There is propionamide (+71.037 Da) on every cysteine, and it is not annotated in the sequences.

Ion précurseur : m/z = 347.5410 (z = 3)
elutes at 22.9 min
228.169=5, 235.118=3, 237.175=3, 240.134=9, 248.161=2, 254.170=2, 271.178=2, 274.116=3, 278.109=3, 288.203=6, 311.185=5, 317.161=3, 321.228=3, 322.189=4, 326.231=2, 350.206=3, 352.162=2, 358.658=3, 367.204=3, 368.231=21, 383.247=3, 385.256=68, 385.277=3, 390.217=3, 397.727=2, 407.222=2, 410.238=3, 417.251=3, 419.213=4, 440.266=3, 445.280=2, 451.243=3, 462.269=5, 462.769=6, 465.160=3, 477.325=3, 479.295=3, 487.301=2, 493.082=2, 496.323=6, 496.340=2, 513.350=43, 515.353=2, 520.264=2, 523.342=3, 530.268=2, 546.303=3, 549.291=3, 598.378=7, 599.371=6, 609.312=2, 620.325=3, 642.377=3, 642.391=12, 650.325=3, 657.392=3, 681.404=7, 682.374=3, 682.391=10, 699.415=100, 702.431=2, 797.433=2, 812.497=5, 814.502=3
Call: VELGEKPLR
Probability: 99%
Formula: C46H81N13O14
Error: -1.4 ppm
Matched intensity: 66%
Bond coverage: 6 of 8
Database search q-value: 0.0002
Protein's organism: Homo sapiens
Order taken from the database: V1-E2, L8-R9
Fragment matches: y2-NH3 271.178, y2 288.203, y6(2+) 350.206, y3-NH3 368.231, y3 385.256, y8-H2O(2+) 462.269, y8-H2O(2+) 13C 462.769, y4-NH3 496.323, y4 513.350, y5 642.391, y6-H2O 681.404, y6-NH3 682.391, y6 699.415, y7 812.497

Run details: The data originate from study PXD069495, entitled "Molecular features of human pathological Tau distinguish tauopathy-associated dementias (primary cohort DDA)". The sample was obtained from Homo sapiens. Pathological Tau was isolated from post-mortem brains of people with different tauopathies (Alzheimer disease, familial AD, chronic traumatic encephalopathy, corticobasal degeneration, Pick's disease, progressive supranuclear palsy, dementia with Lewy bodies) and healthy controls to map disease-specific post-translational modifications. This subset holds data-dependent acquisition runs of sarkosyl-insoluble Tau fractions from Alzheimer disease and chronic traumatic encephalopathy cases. The sample: material: cerebral cortex; clinical group: chronic traumatic encephalopathy; extract: sarkosyl-insoluble fraction. Peptides were produced with trypsin as the protease. Spectrometer: timsTOF Pro.